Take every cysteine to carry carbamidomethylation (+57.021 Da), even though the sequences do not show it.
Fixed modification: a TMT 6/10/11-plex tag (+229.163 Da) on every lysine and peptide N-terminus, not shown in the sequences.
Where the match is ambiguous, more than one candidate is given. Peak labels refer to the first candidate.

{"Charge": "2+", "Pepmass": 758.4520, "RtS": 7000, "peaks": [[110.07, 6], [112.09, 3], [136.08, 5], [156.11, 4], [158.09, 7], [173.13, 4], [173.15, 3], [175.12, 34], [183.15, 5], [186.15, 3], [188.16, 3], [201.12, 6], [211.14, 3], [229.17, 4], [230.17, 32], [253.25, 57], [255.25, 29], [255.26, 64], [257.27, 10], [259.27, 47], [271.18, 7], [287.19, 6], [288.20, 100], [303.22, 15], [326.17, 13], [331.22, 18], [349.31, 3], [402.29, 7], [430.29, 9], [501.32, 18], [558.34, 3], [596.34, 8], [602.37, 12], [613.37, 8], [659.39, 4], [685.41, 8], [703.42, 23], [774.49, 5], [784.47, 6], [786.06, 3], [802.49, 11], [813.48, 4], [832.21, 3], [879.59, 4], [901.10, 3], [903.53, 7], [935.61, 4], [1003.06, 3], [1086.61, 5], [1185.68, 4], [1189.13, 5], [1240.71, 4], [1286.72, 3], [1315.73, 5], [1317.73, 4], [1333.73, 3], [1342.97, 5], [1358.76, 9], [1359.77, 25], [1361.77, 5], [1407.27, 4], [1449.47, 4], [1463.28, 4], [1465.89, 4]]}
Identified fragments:
| m/z | ion |
|---|---|
| 175.12 | y1 +R |
| 288.20 | y2 +L |
| 613.37 | y5 +PLD |
| 813.48 | y7 +VT |
| 1086.61 | y10 +ATT |
| 1185.68 | y11 +V |
| 331.22 | b1 +T |
| 430.29 | b2 +V |
| 501.32 | b3 +A |
| 602.37 | b4 +T |
| 703.42 | b5 +T |
| 802.49 | b6 +V |
| 903.53 | b7 +T |
| 158.09 | y1-NH3 |
| 271.18 | y2-NH3 |
| 596.34 | y5-NH3 |
| 685.41 | b5-H2O |
| 784.47 | b6-H2O |
| 303.22 | a1 |
| 402.29 | a2 |
| 774.49 | a6 |
| 173.13 | int TV-CO |
| 183.15 | int PL-CO |
| 201.12 | int TV |
| 211.14 | int PL |
| 326.17 | int PLD |
| 112.09 | imm R-NH3 |
| 230.17 | tag ion |
Putative peptide: TVATTVTPLDLR
Confidence: 99%
Mods: only the fixed ones
Molecular formula: C64[13C]4H119N16[15N]O21
Calculated monoisotopic mass: 1514.8871 Da
Precursor mass error: +1.5 ppm
Explained intensity: 52%
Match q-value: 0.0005
Source protein: C1q domain-containing protein (MGAL_10B063850, A0A8B6FMD0)
Residues: 161-172

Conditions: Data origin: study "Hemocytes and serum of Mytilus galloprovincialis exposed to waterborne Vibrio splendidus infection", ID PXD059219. The sample material stems from Mytilus galloprovincialis. Experimental condition: run type: fraction series; material: hemocytes; tmt mix: 5 control and 5 Vibrio splendidus infected pools; fraction: high pH fraction 6. Enzymatic digestion was performed using trypsin. Spectra from LTQ Orbitrap Elite.